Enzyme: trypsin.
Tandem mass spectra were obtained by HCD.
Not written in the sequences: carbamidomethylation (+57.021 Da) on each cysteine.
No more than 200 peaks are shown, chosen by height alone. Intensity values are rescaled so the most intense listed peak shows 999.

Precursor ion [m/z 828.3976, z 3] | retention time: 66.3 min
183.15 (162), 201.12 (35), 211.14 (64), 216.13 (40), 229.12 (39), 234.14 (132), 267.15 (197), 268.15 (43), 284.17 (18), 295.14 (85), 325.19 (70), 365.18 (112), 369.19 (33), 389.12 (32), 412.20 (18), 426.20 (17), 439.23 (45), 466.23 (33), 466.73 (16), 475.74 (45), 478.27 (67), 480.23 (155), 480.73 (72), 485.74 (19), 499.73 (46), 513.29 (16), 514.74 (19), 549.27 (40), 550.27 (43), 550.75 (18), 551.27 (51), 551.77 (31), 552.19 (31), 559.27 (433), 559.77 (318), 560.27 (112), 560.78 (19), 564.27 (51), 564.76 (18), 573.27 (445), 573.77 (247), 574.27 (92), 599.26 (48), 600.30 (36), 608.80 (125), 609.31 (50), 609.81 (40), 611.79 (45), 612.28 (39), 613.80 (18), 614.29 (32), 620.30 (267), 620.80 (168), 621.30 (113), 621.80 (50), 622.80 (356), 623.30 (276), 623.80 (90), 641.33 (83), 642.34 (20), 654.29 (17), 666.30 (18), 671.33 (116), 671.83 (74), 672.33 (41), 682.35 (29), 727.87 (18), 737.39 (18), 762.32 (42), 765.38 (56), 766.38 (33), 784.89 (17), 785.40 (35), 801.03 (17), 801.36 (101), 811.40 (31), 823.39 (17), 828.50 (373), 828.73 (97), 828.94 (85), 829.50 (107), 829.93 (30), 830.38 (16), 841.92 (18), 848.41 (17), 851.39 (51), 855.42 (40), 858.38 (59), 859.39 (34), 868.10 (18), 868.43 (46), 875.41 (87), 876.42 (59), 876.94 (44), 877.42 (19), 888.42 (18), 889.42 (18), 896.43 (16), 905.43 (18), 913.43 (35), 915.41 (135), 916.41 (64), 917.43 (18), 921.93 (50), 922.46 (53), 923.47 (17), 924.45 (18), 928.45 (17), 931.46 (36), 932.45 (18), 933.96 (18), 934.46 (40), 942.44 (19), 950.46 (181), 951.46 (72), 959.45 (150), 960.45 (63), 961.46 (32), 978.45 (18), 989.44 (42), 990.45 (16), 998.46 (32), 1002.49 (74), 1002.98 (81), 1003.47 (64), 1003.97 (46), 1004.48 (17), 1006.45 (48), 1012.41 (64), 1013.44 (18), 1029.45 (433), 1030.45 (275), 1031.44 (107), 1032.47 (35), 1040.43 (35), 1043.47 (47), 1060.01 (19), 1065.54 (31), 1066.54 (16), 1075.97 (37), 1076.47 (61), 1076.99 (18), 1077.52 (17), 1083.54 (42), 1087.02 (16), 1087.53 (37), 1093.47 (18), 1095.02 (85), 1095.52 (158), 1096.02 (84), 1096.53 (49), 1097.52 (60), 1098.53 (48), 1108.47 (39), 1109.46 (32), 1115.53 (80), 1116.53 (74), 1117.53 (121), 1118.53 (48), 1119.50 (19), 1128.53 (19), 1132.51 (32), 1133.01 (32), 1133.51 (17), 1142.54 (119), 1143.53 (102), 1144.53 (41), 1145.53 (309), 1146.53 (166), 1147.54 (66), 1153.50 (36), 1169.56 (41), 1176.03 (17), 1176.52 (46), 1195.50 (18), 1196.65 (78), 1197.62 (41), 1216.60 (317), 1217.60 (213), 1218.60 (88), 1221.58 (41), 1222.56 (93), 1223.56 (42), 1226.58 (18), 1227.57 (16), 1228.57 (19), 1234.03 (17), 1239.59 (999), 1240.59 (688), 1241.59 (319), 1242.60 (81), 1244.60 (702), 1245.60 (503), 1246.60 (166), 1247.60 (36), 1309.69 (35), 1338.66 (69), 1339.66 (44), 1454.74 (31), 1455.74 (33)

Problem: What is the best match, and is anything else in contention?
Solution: FFGQHDRAWVPINNCYLMSK
Confidence: 0.99

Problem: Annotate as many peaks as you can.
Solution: int. PI-CO = 183.15, int. PI = 211.14, y2-H2O = 216.13, y2 = 234.14, a2 = 267.15, a2 iso1 = 268.15, b2 = 295.14, int. PIN = 325.19, y3 = 365.18, int. NNC = 389.12, int. PINN = 439.23, y4 = 478.27, b4 = 480.23, int. RAWV = 513.29, int. NNCY = 552.19, b9-H2O²⁺ = 564.27, b9²⁺ = 573.27, b9²⁺ iso1 = 573.77, b9²⁺ iso2 = 574.27, int. PINNC = 599.26, y10-NH3²⁺ = 611.79, y10-NH3²⁺ iso1 = 612.28, b10-H2O²⁺ = 613.80, b10-NH3²⁺ = 614.29, y10²⁺ = 620.30, y10²⁺ iso1 = 620.80, y10²⁺ iso2 = 621.30, y10²⁺ iso3 = 621.80, b10²⁺ = 622.80, b10²⁺ iso1 = 623.30, b10²⁺ iso2 = 623.80, y5 = 641.33, y5 iso1 = 642.34, b11²⁺ = 671.33, b11²⁺ iso1 = 671.83, b11²⁺ iso2 = 672.33, b12²⁺ = 727.87, int. PINNCY = 762.32, b13²⁺ = 784.89, y6 = 801.36, b14²⁺ = 841.92, y7 = 915.41, y7 iso1 = 916.41, b15²⁺ = 921.93, a8 = 931.46, y15²⁺ = 933.96, b8 = 959.45, b8 iso1 = 960.45, b8 iso2 = 961.46, y8 = 1029.45, y8 iso1 = 1030.45, b17²⁺ = 1060.01, y18²⁺ = 1095.02, y18²⁺ iso1 = 1095.52, y18²⁺ iso2 = 1096.02, y18²⁺ iso3 = 1096.53, a9 = 1117.53, a9 iso1 = 1118.53, y9 = 1142.54, y9 iso1 = 1143.53, y9 iso2 = 1144.53, b9 = 1145.53, b9 iso1 = 1146.53, b9 iso2 = 1147.54, a10 = 1216.60, a10 iso1 = 1217.60, a10 iso2 = 1218.60, y10-H2O = 1221.58, y10-NH3 = 1222.56, y10-NH3 iso1 = 1223.56, b10-H2O = 1226.58, b10-NH3 = 1227.57, b10-NH3 iso1 = 1228.57, y10 = 1239.59, y10 iso1 = 1240.59, y10 iso2 = 1241.59, y10 iso3 = 1242.60, b10 = 1244.60, b10 iso1 = 1245.60, b10 iso2 = 1246.60, b10 iso3 = 1247.60, y11 = 1338.66, y11 iso1 = 1339.66, b12 = 1454.74, b12 iso1 = 1455.74

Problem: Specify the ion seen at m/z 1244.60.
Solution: What appears at m/z 1244.60 is b10, namely the first 10 residues (FFGQHDRAWV), charge 1+.

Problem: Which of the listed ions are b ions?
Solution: b2, b4, b8, b9, b10, b11, b12, b13, b14, b15 and b17.

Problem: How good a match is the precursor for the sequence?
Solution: Calc. m/z 828.3964, error +1.4 ppm.

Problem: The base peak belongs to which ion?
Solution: The identity of the m/z 1239.59 peak is y10: the last 10 residues (PINNCYLMSK), charge 1+.